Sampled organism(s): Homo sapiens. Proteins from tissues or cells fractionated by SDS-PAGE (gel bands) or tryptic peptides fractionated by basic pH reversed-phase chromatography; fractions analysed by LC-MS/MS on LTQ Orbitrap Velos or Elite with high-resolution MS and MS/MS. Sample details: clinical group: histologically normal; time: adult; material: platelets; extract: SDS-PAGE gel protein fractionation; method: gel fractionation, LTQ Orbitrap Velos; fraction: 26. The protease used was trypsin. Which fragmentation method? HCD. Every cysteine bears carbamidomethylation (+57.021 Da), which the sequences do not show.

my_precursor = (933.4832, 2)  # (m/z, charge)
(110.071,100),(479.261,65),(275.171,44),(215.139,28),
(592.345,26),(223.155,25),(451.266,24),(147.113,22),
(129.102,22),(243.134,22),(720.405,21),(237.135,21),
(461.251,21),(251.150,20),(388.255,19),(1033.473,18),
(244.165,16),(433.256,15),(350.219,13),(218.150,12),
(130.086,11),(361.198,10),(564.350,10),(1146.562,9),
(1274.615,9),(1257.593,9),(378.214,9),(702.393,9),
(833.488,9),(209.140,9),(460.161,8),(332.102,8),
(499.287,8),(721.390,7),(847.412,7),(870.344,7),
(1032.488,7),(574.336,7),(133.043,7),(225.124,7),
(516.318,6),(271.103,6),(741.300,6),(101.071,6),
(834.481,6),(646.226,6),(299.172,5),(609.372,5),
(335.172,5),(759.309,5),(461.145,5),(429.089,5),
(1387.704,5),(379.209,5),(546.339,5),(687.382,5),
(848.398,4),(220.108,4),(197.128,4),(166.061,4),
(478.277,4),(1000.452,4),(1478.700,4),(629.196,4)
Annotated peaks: 147.113 -> y1 | 218.150 -> y2 | 275.171 -> y3 | 388.255 -> y4 | 516.318 -> y5 | 687.382 -> y7 | 847.412 -> y8 | 1033.473 -> y10 | 1146.562 -> y11 | 1274.615 -> y12 | 1387.704 -> y13 | 243.134 -> b2 | 479.261 -> b4 | 592.345 -> b5 | 720.405 -> b6 | 833.488 -> b7 | 1478.700 -> b13 | 129.102 -> y1-H2O | 130.086 -> y1-NH3 | 499.287 -> y5-NH3 | 1257.593 -> y12-NH3 | 225.124 -> b2-H2O | 461.251 -> b4-H2O | 574.336 -> b5-H2O | 702.393 -> b6-H2O | 215.139 -> a2 | 451.266 -> a4 | 564.350 -> a5 | 209.140 -> internal VH-CO | 223.155 -> internal HI-CO | 237.135 -> internal VH | 251.150 -> internal HI | 299.172 -> internal QIG | 332.102 -> internal CGN | 350.219 -> internal IVH | 379.209 -> internal HIQ | 460.161 -> internal CGNQ | 461.145 -> internal Q[Deamidated]CGN | 478.277 -> internal VHIQ | 101.071 -> imm. Q | 110.071 -> imm. H | 133.043 -> imm. C(cam)
First choice: EIVHIQIGQ[Deamidated]CGNQIGAK [high, 90%]; EIVHIQIGQCGN[Deamidated]QIGAK [very low, 10%]
These differ only in where the modification sits.
Modifications: deamidation on Q9 | Molecular formula: C79H132N24O26S | Mass error: +2.8 ppm | Cleavages seen: 12 of 16 | Protein match: Tubulin beta-1 chain (TUBB1, Q9H4B7) | Location: 3-19 | Order not fixed by the main ion series: E1-I2, V3-H4, G8-Q9, G11-N12